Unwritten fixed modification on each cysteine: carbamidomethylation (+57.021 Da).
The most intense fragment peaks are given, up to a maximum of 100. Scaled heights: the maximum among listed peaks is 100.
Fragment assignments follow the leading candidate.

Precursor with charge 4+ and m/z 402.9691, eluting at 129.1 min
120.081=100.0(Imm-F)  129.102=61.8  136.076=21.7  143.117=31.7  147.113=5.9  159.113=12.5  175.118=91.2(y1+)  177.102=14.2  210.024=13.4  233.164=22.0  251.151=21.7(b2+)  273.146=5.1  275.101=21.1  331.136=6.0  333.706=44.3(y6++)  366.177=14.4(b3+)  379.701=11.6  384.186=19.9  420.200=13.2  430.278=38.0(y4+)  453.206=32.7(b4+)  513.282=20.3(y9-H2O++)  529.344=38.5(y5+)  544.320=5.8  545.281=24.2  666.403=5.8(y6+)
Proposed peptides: {"LHDSLETFHVALAR": 0.99}
Modifications: none | Chemical formula: C72H113N21O21 | Error: +3.3 ppm | Explained intensity: 58% | Cleavages seen: 7 of 13 | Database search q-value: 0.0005 | Protein match: FMN reductase (NADPH) (ssuE, Q88R97) | Neutral mass: 1607.847 Da | Order not fixed by the main ion series: L1-H2, L5-F8, A11-A13

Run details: The sample under study is from Pseudomonas putida KT2440. Conditions of this sample: strain: PaW85 (KT2440 isogenic); material: whole cells; genotype: rluA deletion; medium: M9 glucose + casamino acids; time: mid-log phase. Enzymatic digestion was performed using trypsin. Run on LTQ Orbitrap XL.